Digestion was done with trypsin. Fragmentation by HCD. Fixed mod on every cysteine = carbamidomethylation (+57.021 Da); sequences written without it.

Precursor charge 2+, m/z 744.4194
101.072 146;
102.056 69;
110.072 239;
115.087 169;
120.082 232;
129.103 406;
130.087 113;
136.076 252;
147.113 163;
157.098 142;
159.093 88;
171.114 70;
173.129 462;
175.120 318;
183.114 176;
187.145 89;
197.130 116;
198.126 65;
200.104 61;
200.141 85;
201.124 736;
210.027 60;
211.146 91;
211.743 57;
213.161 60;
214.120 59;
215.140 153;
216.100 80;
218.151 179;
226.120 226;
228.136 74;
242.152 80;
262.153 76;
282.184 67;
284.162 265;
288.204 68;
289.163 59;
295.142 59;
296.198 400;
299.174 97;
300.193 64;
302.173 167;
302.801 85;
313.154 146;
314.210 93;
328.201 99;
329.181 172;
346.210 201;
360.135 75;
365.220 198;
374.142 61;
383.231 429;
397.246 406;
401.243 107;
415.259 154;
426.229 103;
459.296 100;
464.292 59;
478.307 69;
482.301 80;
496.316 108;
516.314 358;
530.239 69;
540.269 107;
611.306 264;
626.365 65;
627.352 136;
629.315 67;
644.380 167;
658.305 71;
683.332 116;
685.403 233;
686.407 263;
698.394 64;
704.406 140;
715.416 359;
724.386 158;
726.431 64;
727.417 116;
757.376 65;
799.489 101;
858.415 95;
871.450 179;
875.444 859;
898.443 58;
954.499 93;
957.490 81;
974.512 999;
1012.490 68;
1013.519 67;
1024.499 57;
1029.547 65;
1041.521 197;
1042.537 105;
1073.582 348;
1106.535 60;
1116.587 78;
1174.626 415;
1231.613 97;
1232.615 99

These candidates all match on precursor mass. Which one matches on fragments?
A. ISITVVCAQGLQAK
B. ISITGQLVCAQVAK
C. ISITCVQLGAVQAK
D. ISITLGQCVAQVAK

A, i.e. ISITVVCAQGLQAK.

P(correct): 99%
Fragment matches:
immonium Q: 101.07
y1-H2O: 129.10
y1-NH3: 130.09
y1: 147.11
internal GL: 171.11
a2: 173.13
b2-H2O: 183.11
internal IT-CO: 187.15
internal IT-H2O: 197.13
internal AQ: 200.10
y2-H2O: 200.14
b2: 201.12
internal IT: 215.14
y2: 218.15
internal LQ: 242.15
internal TVV-H2O: 282.18
internal SIT-H2O: 284.16
b3-H2O: 296.20
internal QGL: 299.17
internal TVV: 300.19
internal SIT: 302.17
b3: 314.21
y3-H2O: 328.20
y3-NH3: 329.18
y3: 346.21
internal CAQ: 360.14
b4-H2O: 397.25
internal SITV: 401.24
b4: 415.26
y4: 459.30
b5-H2O: 496.32
y5: 516.31
y6-NH3: 627.35
y6: 644.38
y7-NH3: 698.39
y7: 715.42
y8-NH3: 858.42
y8: 875.44
b9-H2O: 954.50
y9-NH3: 957.49
y9: 974.51
b10: 1029.55
y10: 1073.58
y11: 1174.63